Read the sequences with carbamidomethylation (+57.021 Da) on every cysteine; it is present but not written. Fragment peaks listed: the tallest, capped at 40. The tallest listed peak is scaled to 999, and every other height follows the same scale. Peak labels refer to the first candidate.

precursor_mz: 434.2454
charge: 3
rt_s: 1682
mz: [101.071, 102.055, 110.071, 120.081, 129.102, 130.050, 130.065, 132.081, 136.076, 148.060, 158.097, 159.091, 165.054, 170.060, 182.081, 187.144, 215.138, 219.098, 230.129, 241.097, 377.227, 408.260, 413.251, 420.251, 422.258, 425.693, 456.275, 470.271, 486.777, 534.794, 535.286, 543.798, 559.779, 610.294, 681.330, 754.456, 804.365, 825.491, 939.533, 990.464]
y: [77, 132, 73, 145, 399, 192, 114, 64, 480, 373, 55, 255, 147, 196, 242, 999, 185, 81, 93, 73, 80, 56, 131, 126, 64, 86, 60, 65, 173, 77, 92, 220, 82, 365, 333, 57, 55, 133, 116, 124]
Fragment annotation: 148.060 y1 +E | 486.777 y9²⁺ | 543.798 y10²⁺ +N | 215.138 b2 +TI | 130.050 y1-H2O | 534.794 y10-H2O²⁺ | 535.286 y10-NH3²⁺ | 187.144 a2 | 102.055 Imm-E
ID: TINPAKRITASE
Assignment confidence: toss-up
Other contenders: TINPSKRITAAE, long shot
More than one sequence is compatible with the scan.

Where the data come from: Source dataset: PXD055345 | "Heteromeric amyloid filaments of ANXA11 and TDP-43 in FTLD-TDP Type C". The sample comes from Homo sapiens. Conditions of this sample: material: prefrontal cortex, sarkosyl-insoluble filament extract; clinical group: FTLD-TDP type C; extract: sarkosyl-insoluble, chymotrypsin digest; fraction: 3. The digestion used chymotrypsin. Spectra were acquired by HCD fragmentation; the instrument was Q Exactive Plus.